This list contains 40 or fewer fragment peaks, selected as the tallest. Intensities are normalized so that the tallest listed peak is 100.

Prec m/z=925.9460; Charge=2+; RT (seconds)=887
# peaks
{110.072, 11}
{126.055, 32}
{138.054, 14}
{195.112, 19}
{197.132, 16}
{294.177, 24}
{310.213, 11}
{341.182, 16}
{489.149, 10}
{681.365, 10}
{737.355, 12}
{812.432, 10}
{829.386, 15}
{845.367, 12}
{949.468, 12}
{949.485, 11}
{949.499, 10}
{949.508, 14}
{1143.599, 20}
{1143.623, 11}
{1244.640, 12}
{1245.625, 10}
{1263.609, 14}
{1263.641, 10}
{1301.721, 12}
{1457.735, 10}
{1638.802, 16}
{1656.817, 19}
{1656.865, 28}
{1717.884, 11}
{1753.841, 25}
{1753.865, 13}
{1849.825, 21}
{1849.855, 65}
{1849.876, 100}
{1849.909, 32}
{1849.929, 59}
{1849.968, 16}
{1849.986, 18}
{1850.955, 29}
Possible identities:
1) PPPPVIYNGAHTGSSLED	probable, 90%
Monoisotopic mass: 1849.8846 Da; Mass error: -3.9 ppm; Intensity explained: 19%; Bond coverage: 6 of 17; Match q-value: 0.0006; Protein's organism: Homo sapiens; Measured neutral mass: 1849.877 Da; Order not fixed by the main ion series: P3-A10, G13-E17
Labelled peaks: 110.072 (imm(H)) | 195.112 (b2+) | 845.367 (y8+) | 1143.599 (b11+) | 1244.640 (b12+) | 1457.735 (b15-H2O+) | 1638.802 (y16-H2O+) | 1656.817 (y16+) | 1717.884 (b17+) | 1753.841 (y17+)

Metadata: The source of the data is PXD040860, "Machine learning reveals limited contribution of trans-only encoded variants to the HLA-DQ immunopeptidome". Source species: Homo sapiens. Recorded for this sample: run type: fraction series; strain: IHW09090; material: HLA-homozygous B lymphoblastoid cells; medium: RPMI with 15% fetal bovine serum and sodium pyruvate; extract: HLA-DQ-bound peptides (SPVL3 antibody affinity eluate); fraction: RP-HPLC fraction 19. Data were acquired on peptides that had not been treated with a protease. These spectra were measured on TripleTOF 5600.